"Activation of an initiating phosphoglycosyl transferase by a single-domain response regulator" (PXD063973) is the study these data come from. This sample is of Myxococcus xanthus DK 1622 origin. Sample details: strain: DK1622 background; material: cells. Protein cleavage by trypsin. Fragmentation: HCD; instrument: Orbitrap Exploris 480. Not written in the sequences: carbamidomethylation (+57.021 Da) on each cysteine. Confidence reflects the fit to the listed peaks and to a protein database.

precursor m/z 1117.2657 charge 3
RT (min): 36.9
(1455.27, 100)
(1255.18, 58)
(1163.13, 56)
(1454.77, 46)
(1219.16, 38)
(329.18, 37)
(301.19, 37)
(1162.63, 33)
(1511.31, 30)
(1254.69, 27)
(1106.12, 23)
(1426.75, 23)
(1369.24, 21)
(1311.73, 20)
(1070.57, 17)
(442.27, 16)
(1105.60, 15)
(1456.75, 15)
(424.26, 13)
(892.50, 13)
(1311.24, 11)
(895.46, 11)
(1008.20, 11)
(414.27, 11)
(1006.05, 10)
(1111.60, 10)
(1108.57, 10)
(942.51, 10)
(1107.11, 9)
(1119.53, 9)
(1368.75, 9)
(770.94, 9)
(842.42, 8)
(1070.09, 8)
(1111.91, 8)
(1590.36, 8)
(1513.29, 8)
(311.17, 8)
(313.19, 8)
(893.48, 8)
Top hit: TAGVLGDDLALNAQQVSGVSADRELPVVWAVAK (highly likely)
Elemental formula: C147H241N41O48
Precursor error: +2.2 ppm
Bonds covered: 12 of 32
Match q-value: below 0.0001
Protein match: Membrane protein (MXAN_3169, Q1D7K1)
Taxon: Myxococcus xanthus
Measured neutral mass: 3348.775 Da
Fragment matches:
(1455.27, 100) = y28²⁺ 13C
(1255.18, 58) = unassigned
(1163.13, 56) = y22²⁺ 13C
(1454.77, 46) = y28²⁺
(1219.16, 38) = y23²⁺
(329.18, 37) = b4
(301.19, 37) = a4
(1162.63, 33) = y22²⁺
(1511.31, 30) = y29²⁺
(1254.69, 27) = y24²⁺
(1106.12, 23) = unassigned
(1426.75, 23) = unassigned
(1369.24, 21) = y26²⁺ 13C
(1311.73, 20) = y25²⁺ 13C
(1070.57, 17) = unassigned
(442.27, 16) = b5
(1105.60, 15) = y21²⁺
(1456.75, 15) = unassigned
(424.26, 13) = b5-H2O
(892.50, 13) = y17²⁺
(1311.24, 11) = y25²⁺
(895.46, 11) = b10-H2O
(1008.20, 11) = unassigned
(414.27, 11) = unassigned
(1006.05, 10) = y19²⁺
(1111.60, 10) = precursor-NH3³⁺
(1108.57, 10) = unassigned
(942.51, 10) = unassigned
(1107.11, 9) = unassigned
(1119.53, 9) = unassigned
(1368.75, 9) = y26²⁺
(770.94, 9) = y14²⁺
(842.42, 8) = b9
(1070.09, 8) = y20²⁺
(1111.91, 8) = unassigned
(1590.36, 8) = unassigned
(1513.29, 8) = unassigned
(311.17, 8) = b4-H2O
(313.19, 8) = unassigned
(893.48, 8) = unassigned